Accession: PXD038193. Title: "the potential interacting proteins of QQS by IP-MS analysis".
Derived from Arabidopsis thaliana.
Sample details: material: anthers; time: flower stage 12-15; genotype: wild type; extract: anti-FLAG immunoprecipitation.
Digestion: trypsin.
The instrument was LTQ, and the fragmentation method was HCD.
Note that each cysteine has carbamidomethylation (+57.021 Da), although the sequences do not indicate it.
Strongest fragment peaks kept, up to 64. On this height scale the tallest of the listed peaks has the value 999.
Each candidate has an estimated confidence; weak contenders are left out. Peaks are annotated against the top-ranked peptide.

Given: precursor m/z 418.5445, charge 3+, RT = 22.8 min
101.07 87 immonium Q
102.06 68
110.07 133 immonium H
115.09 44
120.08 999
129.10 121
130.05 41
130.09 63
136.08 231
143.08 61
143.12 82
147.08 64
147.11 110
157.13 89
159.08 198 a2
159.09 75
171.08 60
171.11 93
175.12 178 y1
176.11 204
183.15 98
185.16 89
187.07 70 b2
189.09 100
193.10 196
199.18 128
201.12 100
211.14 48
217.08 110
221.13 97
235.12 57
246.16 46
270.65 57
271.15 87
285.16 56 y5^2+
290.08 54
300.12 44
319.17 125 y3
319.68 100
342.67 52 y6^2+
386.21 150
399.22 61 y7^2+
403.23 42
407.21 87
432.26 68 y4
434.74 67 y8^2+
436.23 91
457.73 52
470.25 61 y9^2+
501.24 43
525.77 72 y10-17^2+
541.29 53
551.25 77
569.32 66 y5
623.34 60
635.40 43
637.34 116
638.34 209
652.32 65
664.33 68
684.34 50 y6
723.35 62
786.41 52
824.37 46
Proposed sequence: DAQAALDHLSGR
Probability: 0.99
Modifications: none
Formula: C51H84N18O19
Precursor mass error: -3.5 ppm
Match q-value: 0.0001
Observed mass: 1252.612 Da
Order taken from the database: D1-A2, S10-G11